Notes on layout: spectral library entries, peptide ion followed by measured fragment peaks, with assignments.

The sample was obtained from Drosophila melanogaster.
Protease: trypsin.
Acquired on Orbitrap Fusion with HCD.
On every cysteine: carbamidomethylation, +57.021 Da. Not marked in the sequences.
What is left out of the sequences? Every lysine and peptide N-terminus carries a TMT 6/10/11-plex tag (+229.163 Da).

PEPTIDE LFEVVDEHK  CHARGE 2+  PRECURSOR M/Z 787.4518
110.071|14 = imm(H), 120.081|4 = imm(F), 136.076|5
159.133|3, 173.149|3, 175.119|3
176.160|8, 185.092|3, 188.159|5
227.960|10, 230.170|100 = cleaved tag, 315.259|24 = a1
331.217|4, 343.254|24 = b1, 359.213|6
376.275|36 = y1, 414.329|4, 416.472|3
442.322|7, 444.302|5, 462.328|3 = a2
472.297|11, 490.323|7 = b2, 505.319|7
513.334|19 = y2, 543.370|9, 571.365|6
576.391|3, 591.370|8 = a3, 614.407|10
615.401|18, 618.402|4, 619.366|26 = b3
624.366|5 = y3-H2O, 642.377|10 = y3, 654.401|4
672.415|6, 686.411|13, 690.436|7 = a4
713.476|4, 716.452|7, 718.433|17 = b4
757.402|11 = y4, 759.466|5, 817.502|6 = b5
827.518|4, 856.475|4 = y5, 858.494|5
861.489|7, 932.528|23 = b6, 941.529|3
955.540|5 = y6, 956.560|4, 960.560|6
1031.592|4, 1033.579|3 = a7, 1061.571|9 = b7
1084.582|5 = y7, 1132.643|6, 1231.651|7 = y8
1415.774|11, 1418.792|5, 1419.791|5
1557.034|3
Estimated confidence: 0.99

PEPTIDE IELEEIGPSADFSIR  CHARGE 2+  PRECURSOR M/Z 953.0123
112.087|5 = imm(R-NH3), 116.070|4, 120.081|16 = imm(F)
143.118|6, 158.092|8 = y1-NH3, 167.081|4
173.128|8 = SI-CO internal, 173.149|5, 175.119|59 = y1
176.159|7, 186.153|4, 188.159|8
201.123|5 = SI internal, 215.139|4 = EL-CO internal, 224.103|4 = GPS-H2O internal
227.955|4, 227.966|4, 230.170|100 = cleaved tag
242.113|5 = GPS internal, 243.133|4 = EL internal, 271.176|8 = y2-NH3
288.202|7 = y2, 315.259|33 = a1, 343.254|33 = b1
371.156|13 = PSAD internal, 375.234|6 = y3, 376.275|5
428.177|9, 444.301|15 = a2, 472.296|59 = b2
504.293|6 = y4-H2O, 505.275|6 = y4-NH3, 522.303|97 = y4
557.385|7 = a3, 585.380|24 = b3, 637.330|6 = y5
686.427|12 = a4, 708.368|6 = y6, 714.423|45 = b4
815.471|22 = a5, 843.465|81 = b5, 875.422|4 = y8-NH3
878.361|5, 892.451|13 = y8, 928.556|8 = a6
932.446|8 = y9-NH3, 944.006|7 = prec-H2O++, 949.472|39 = y9
956.549|31 = b6, 1013.571|29 = b7, 1062.556|30 = y10
1173.584|4 = y11-H2O, 1191.598|24 = y11, 1302.626|6 = y12-H2O
1320.640|23 = y12, 1383.717|12 = b11, 1433.725|26 = y13
1544.752|8 = y14-H2O, 1562.767|36 = y14, 1675.848|14
1729.862|7, 1732.878|6, 1746.888|43
1749.897|20
Estimated confidence: 0.99

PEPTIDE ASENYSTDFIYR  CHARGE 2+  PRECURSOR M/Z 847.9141
110.071|11, 112.087|6 = imm(R-NH3), 120.081|35 = imm(F)
136.076|57 = imm(Y), 158.092|15 = y1-NH3, 171.076|5
175.119|68 = y1, 176.160|9, 188.159|12
206.092|11, 217.082|8 = SE internal, 227.964|10
230.169|77 = cleaved tag, 233.164|5, 242.186|7
249.159|6, 272.171|6, 273.212|22 = a1
278.113|5 = NY internal, 301.206|23 = b1, 301.243|5
321.155|29 = y2-NH3, 329.238|5, 331.125|6 = SEN internal
338.181|12 = y2, 360.245|7 = a2, 376.275|6
388.238|11 = b2, 397.698|5, 451.266|5 = y3
489.287|15 = a3, 517.282|20 = b3, 598.334|100 = y4
603.330|5 = a4, 631.325|41 = b4, 704.408|6
705.411|9, 713.359|7 = y5, 766.391|21 = a5
794.387|27 = b5, 838.911|8 = prec-H2O++, 839.401|5 = prec-NH3++
863.408|6 = b6-H2O, 881.419|16 = b6, 901.440|15 = y7
951.531|5, 982.471|5 = b7, 1064.505|8 = y8
1079.486|7 = b8-H2O, 1080.465|6 = b8-NH3, 1097.493|81 = b8
1178.549|21 = y9, 1216.567|10 = a9, 1244.566|17 = b9
1307.589|6 = y10, 1357.648|7 = b10, 1394.618|21 = y11
1465.655|13, 1519.663|10, 1522.680|6
1536.688|36, 1537.688|42, 1539.694|20
1540.697|33
Estimated confidence: 0.99

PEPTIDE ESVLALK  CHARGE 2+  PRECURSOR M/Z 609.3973
110.071|12, 115.087|3, 120.081|12
136.075|12, 143.118|3, 158.092|5
171.076|3, 173.149|6, 175.119|12
175.156|3, 176.159|4, 186.153|7
188.103|5, 188.159|8, 198.087|3
201.123|4, 216.098|3, 227.963|7
230.170|100 = cleaved tag, 248.180|13, 255.145|3
315.259|3, 331.217|21 = a1, 331.233|3
343.254|5, 359.212|32 = b1, 371.229|3 = SVLA internal
376.275|50 = y1, 418.249|7 = a2, 428.235|4 = b2-H2O
444.302|4, 446.244|34 = b2, 463.308|8
477.322|3, 489.359|32 = y2, 515.303|3
517.318|17 = a3, 527.302|5 = b3-H2O, 542.313|4
545.313|49 = b3, 559.329|3, 560.397|33 = y3
571.365|3, 577.352|8, 600.391|4 = prec-H2O++
658.397|50 = b4, 673.481|28 = y4, 701.436|6 = a5
729.434|47 = b5, 734.860|4, 747.411|3
772.549|6 = y5, 814.525|3 = a6, 842.518|16 = b6
859.582|21 = y6, 860.528|5, 988.623|10
1030.637|4, 1042.646|6, 1059.665|33
1060.661|39, 1062.588|3, 1062.671|15
1063.667|23
Estimated confidence: 0.99